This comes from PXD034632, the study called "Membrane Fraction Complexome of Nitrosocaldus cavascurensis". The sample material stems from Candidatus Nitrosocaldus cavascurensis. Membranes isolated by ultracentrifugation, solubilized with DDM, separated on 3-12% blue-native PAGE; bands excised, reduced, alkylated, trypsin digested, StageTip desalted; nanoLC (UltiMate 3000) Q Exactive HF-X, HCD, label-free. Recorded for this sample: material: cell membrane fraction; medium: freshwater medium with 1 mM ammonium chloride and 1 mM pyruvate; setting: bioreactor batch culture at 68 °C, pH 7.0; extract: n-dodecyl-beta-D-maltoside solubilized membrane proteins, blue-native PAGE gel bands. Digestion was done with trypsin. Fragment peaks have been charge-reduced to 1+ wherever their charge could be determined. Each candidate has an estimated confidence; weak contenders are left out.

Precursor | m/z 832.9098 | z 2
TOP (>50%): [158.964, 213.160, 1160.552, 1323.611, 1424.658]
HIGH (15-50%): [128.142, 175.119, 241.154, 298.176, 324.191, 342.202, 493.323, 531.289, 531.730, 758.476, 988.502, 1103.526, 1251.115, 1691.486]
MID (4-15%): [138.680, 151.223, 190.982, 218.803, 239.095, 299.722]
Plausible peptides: no peptide assigned